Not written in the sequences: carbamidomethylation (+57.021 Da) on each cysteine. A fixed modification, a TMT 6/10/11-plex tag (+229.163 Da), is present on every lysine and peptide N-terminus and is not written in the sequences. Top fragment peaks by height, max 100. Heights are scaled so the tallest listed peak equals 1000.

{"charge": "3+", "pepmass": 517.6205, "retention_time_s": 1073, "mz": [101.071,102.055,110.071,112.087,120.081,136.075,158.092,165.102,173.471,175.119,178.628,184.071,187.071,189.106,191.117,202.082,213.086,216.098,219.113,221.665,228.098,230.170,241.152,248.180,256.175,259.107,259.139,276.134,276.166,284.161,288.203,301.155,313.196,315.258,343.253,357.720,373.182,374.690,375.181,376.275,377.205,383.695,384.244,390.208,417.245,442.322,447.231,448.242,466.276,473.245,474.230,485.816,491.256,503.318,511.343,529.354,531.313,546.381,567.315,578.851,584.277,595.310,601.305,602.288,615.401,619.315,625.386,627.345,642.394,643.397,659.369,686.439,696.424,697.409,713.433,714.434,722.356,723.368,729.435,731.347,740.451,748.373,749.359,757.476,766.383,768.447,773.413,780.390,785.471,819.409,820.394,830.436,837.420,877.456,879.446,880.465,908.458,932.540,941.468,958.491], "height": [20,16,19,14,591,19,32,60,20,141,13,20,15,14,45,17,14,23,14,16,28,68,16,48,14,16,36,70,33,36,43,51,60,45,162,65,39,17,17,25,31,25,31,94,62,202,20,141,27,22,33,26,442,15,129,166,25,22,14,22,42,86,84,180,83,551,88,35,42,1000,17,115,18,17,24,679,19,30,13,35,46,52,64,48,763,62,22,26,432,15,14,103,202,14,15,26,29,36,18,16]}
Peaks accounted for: 101.071 -> Q immonium, 112.087 -> R-NH3 immonium, 120.081 -> F immonium, 158.092 -> y1-NH3, 175.119 -> y1, 184.071 -> int SN-H2O, 191.117 -> int AF-CO, 202.082 -> int SN, 216.098 -> int TN, 219.113 -> int AF, 230.170 -> whole tag, 259.139 -> y2-NH3, 276.134 -> int FQ, 276.166 -> y2, 301.155 -> y5-H2O 2+, 315.258 -> a1, 343.253 -> b1, 373.182 -> y3-NH3, 374.690 -> y6-H2O 2+, 375.181 -> y6-NH3 2+, 383.695 -> y6 2+, 390.208 -> y3, 442.322 -> b2, 473.245 -> y4-H2O, 474.230 -> y4-NH3, 491.256 -> y4, 511.343 -> b3-H2O, 529.354 -> b3, 601.305 -> y5-H2O, 602.288 -> y5-NH3, 615.401 -> a4, 619.315 -> y5, 625.386 -> b4-H2O, 643.397 -> b4, 686.439 -> a5, 696.424 -> b5-H2O, 697.409 -> b5-NH3, 714.434 -> b5, 748.373 -> y6-H2O, 749.359 -> y6-NH3, 757.476 -> a6, 766.383 -> y6, 768.447 -> b6-NH3, 785.471 -> b6, 819.409 -> y7-H2O, 820.394 -> y7-NH3, 837.420 -> y7, 908.458 -> y8, 932.540 -> b7
ID: IVSNAAFQTNTR (confidence 99%)
PTMs: only the fixed ones
Calculated mass: 1549.8415 Da
Intensity explained: 81%
Bond coverage: 11 of 11
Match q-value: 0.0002
Source protein: Importin N-terminal domain-containing protein (CTHT_0061850, G0SFF4)
Position in protein: 44-55
Neutral mass: 1549.840 Da

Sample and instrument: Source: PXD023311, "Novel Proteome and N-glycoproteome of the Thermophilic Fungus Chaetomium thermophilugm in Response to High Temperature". Material from Thermochaetoides thermophila was analysed. Sample conditions: strain: CGMCC 3.17990; material: mycelium; medium: CCM medium; time: 3 days growth; temperature: 30, 50 and 55 °C mixed in one TMT set; fraction: 10. Proteolysis was carried out with trypsin. The instrument was Q Exactive Plus, and the fragmentation method was HCD.